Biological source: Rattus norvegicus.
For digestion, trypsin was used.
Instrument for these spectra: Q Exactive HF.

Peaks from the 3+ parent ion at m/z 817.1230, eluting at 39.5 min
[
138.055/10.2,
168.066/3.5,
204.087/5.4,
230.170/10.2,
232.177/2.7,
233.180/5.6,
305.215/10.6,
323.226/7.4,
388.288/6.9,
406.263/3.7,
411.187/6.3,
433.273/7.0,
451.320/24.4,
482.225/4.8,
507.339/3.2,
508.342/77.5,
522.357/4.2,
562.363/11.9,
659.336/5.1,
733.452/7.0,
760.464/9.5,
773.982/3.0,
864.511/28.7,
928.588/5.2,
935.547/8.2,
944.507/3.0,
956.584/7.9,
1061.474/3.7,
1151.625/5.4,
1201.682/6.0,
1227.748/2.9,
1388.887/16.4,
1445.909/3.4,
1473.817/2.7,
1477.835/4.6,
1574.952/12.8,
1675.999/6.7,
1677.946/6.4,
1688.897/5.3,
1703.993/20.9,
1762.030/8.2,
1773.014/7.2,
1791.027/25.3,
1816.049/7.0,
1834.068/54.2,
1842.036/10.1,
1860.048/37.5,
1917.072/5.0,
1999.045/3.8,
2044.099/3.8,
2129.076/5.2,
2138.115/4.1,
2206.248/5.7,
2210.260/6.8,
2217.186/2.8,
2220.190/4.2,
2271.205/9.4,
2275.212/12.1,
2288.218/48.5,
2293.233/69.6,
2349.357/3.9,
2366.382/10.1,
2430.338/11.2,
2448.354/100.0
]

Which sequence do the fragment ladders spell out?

The precursor's neutral mass is 2448.347 Da, given m/z 817.1230 and charge 3+.

y series (read from the C-terminus; start 19.018, water plus a proton):
y1 451.320: +432.302 = K(+304.21)
y2 508.342: +57.022 = G
y3 659.336: +150.994 = C(+47.98)
y 1061.474: +402.138 = residues left unassigned
y 2044.099: +982.625 = residues left unassigned
From: last y ion; to: whole peptide (MH+); difference: 405.26 = T with the terminal +304.21

b-ion series, N-terminus onward, starting at 1.007 (a proton):
b1 406.263: +405.256 = T with the terminal +304.21
b2 562.363: +156.100 = R
b4 760.464: +198.101 = a gap (could be P + T, in either order)
b6 956.584: +196.120 = a gap (could be P + V, in either order)
b7 1388.887: +432.303 = K(+304.21)
b8 1445.909: +57.022 = G
b9 1574.952: +129.043 = E
b10 1703.993: +129.041 = E
b11 1791.027: +87.034 = S
b 1999.045: +208.018 = residues left unassigned
Step from the final b ion to the whole peptide (MH+ - H2O): 432.30 = K(+304.21)

Putting the steps together: [TMTpro]-TR{198.101}{196.120}K[TMTpro]GEESC[Trioxidation]GK[TMTpro]. This is not a full sequence.

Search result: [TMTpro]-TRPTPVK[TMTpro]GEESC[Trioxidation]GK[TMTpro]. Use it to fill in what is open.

198.101: PT, 198.100 by calculation
196.120: PV, 196.121 by calculation
Whole peptide: calculated 2448.346 Da, measured 2448.347.

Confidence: probable
Labelled peaks:
y(1)+: 451.32
y(2)+: 508.34
y(3)+: 659.34
y(7)+: 1061.47
y(12)++: 944.51
y(13)+: 2044.10
b(1)+: 406.26
b(2)+: 562.36
b(4)+: 760.46
b(6)+: 956.58
b(7)+: 1388.89
b(8)+: 1445.91
b(9)+: 1574.95
b(10)+: 1703.99
b(11)+: 1791.03
b(13)+: 1999.05
b(11)-H2O+: 1773.01
a(6)+: 928.59
a(10)+: 1676.00
cleaved tag: 305.22